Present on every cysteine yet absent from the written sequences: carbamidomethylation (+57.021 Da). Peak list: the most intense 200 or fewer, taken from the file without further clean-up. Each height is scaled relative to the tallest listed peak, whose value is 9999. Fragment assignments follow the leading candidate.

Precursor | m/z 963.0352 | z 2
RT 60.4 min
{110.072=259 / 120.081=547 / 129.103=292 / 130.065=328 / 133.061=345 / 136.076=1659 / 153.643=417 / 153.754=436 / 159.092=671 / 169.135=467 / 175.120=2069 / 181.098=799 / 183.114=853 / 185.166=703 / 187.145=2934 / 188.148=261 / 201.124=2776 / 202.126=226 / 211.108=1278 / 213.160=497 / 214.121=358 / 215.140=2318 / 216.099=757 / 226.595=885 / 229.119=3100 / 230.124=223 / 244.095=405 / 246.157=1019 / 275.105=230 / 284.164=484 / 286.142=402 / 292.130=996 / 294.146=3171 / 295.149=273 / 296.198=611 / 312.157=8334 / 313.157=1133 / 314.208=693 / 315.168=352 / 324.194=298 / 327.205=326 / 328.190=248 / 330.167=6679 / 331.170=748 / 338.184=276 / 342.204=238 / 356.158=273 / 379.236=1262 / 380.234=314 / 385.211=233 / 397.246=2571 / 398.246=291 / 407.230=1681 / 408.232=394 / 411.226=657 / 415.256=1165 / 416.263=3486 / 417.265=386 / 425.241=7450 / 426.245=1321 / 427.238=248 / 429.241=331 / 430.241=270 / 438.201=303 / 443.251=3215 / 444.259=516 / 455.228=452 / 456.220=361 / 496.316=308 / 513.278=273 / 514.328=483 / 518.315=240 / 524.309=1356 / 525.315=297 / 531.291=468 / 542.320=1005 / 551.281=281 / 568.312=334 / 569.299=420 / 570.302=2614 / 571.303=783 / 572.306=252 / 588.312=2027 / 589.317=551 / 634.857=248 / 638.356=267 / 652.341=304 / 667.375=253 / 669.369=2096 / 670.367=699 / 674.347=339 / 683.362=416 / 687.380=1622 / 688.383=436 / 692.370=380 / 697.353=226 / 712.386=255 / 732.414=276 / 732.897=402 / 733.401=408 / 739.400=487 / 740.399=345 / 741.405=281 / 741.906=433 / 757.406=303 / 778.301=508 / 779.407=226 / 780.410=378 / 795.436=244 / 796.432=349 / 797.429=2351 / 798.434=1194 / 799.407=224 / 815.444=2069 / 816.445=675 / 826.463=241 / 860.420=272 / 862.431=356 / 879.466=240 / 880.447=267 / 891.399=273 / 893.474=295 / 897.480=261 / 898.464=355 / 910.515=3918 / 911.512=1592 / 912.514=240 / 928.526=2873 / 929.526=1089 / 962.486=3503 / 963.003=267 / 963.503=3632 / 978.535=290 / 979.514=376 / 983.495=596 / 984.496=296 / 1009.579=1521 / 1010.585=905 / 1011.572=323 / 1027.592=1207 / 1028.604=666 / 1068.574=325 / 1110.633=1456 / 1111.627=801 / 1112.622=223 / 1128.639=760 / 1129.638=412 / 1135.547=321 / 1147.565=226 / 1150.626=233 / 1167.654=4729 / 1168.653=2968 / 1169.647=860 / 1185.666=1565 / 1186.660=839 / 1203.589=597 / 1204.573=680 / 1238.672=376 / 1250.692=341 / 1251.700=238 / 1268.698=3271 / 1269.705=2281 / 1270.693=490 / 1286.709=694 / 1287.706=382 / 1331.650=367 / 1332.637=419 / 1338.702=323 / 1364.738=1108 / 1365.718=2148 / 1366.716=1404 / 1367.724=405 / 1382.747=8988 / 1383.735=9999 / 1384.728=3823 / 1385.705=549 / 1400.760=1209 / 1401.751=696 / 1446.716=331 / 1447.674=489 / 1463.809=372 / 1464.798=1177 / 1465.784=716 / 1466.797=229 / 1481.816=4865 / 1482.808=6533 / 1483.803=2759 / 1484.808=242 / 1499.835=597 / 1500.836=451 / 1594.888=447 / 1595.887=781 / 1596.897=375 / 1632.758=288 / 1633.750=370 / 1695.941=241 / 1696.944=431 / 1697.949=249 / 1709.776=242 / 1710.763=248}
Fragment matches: 175.12: y1 +R; 246.16: y2 +A; 416.26: y4 +GI; 531.29: y5 +D; 588.31: y6 +G; 687.38: y7 +V; 815.44: y8 +Q; 928.53: y9 +L; 1027.59: y10 +V; 1128.64: y11 +T; 1185.67: y12 +G; 1286.71: y13 +T; 1383.74: y14 +N(-nh3); 692.37: y14++; 1482.81: y15 +V; 741.91: y15++; 1595.89: y16 +I; 1696.94: y17 +T; 229.12: b2 +EV; 330.17: b3 +T; 443.25: b4 +I; 542.32: b5 +V; 898.46: b9; 1238.67: b12 +VLQ; 513.28: y5-H2O; 570.30: y6-H2O; 669.37: y7-H2O; 797.43: y8-H2O; 910.52: y9-H2O; 1009.58: y10-H2O; 1110.63: y11-H2O; 1167.65: y12-H2O; 1268.70: y13-H2O; 634.86: y13-H2O++; 1365.72: y14-H2O; 683.36: y14-H2O++; 1464.80: y15-H2O; 732.90: y15-H2O++; 211.11: b2-H2O; 312.16: b3-H2O; 425.24: b4-H2O; 524.31: b5-H2O; 779.41: b8-H2O; 880.45: b9-H2O; 979.51: b10-H2O; 201.12: a2; 415.26: a4; 514.33: a5; 185.17: int IV-CO; 187.15: int TI-CO; 213.16: int IV; 215.14: int TI; 286.14: int DGI; 296.20: int VTI-H2O; 314.21: int VTI; 411.23: int TIVN(-nh3); 188.15: int TI-CO M+1; 202.13: a2 M+1; 230.12: b2 M+1; 313.16: b3-H2O M+1; 331.17: b3 M+1; 417.27: y4 M+1; 426.25: b4-H2O M+1; 444.26: b4 M+1; 525.32: b5-H2O M+1; 571.30: y6-H2O M+1; 572.31: y6-H2O M+2; 589.32: y6 M+1; 670.37: y7-H2O M+1; 688.38: y7 M+1; 733.40: y15-H2O++ M+1; 798.43: y8-H2O M+1; 816.45: y8 M+1; 911.51: y9-H2O M+1; 912.51: y9-H2O M+2; 929.53: y9 M+1; 1010.59: y10-H2O M+1; 1028.60: y10 M+1; 1111.63: y11-H2O M+1; 1112.62: y11-H2O M+2; 1129.64: y11 M+1; 1168.65: y12-H2O M+1; 1169.65: y12-H2O M+2; 1186.66: y12 M+1; 1269.71: y13-H2O M+1; 1287.71: y13 M+1; 1366.72: y14-H2O M+1; 1367.72: y14-H2O M+2; 1384.73: y14 M+1; 1483.80: y15 M+1; 1484.81: y15 M+2; 1596.90: y16 M+1; 1697.95: y17 M+1
Likeliest peptide: EVTIVN(-nh3)TGTVLQVGDGIAR, 0.40
Observed mass: 1924.056 Da

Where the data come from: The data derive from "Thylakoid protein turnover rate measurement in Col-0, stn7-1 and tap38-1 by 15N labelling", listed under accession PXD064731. The sample comes from Arabidopsis thaliana. Thylakoid proteins reduced (TCEP), alkylated (iodoacetamide), trypsin in-solution digest, C18 desalting; nano-LC (Ultimate 3000, PepMap C18) on Orbitrap Exploris 240 with a long acetonitrile gradient; 15N metabolic labelling for turnover. Sample details: strain: Col-0; genotype: wild type; treatment: 15N metabolic labelling. Peptides were produced with trypsin as the protease. Precursors were fragmented using HCD; instrument: Orbitrap Exploris 240.